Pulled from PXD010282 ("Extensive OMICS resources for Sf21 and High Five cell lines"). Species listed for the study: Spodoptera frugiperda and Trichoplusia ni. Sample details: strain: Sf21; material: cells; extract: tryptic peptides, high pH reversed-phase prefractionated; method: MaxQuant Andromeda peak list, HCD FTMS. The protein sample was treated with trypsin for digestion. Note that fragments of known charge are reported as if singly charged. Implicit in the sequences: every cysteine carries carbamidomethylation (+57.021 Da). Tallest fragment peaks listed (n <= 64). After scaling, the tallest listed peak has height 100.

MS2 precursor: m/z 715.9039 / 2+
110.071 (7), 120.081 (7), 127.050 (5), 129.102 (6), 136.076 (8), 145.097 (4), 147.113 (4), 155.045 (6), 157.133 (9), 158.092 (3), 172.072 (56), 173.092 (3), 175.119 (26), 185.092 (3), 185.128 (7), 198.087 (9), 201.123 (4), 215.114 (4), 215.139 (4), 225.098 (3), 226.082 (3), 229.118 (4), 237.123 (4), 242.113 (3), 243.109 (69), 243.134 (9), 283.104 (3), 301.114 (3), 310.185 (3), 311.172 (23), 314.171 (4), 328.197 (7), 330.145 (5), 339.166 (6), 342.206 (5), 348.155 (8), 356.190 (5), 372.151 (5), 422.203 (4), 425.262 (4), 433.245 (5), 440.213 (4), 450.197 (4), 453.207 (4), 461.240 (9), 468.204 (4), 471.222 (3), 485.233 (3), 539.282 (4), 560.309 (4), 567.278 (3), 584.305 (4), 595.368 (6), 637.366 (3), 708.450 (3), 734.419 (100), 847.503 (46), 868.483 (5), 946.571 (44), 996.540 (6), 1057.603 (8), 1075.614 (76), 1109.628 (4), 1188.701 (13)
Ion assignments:
175.119,y1 +R
734.419,y6
847.503,y7 +L
946.571,y8 +V
1075.614,y9 +E
1188.701,y10 +I
172.072,b2 +GN
243.109,b3 +A
356.190,b4 +I
485.233,b5 +E
584.305,b6 +V
158.092,y1-NH3
1057.603,y9-H2O
155.045,b2-NH3
225.098,b3-H2O
226.082,b3-NH3
339.166,b4-NH3
468.204,b5-NH3
567.278,b6-NH3
215.114,a3
328.197,a4
157.133,AI-CO internal
185.128,AI internal
201.123,EV-CO internal
215.139,IE-CO internal
229.118,EV internal
243.134,IE internal
314.171,AIE internal
330.145,P[Oxidation]SF-H2O internal
348.155,P[Oxidation]SF internal
461.240,LP[Oxidation]SF internal
560.309,P[Oxidation]SFIV internal
120.081,imm(F)
Matches:
#1 GNAIEVLP[Oxidation]SFIVR (prob. 30%)
#2 anything else (prob. 70%)
Precursor neutral mass: 1429.793 Da